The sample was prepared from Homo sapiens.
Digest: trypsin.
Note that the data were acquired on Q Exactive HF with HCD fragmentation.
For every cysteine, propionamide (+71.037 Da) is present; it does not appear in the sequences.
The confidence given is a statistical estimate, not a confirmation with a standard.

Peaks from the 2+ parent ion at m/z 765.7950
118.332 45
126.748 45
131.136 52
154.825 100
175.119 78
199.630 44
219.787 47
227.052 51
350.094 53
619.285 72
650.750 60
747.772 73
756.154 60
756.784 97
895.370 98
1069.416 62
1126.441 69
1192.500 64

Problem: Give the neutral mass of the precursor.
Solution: Taking the proton mass 1.00728 off the m/z and then multiplying by 2 gives 1529.575 Da.

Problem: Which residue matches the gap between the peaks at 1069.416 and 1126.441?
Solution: gap=57.025; residue=glycine (G); residue mass=57.021

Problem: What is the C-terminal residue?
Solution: That is arginine (R).

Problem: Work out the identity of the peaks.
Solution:
y1: 175.119
y9++: 650.750
p-H2O++: 756.784
y6: 895.370
y7: 1069.416
y8: 1126.441

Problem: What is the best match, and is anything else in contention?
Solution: ETCGCCDCEKR
ID confidence: 0.99
Runners-up: -

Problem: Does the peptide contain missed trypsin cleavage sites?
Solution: It contains 1, located after K10.

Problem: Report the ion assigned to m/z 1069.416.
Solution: At m/z 1069.416: y7, corresponding to the last 7 residues (CCDCEKR), charge 1+.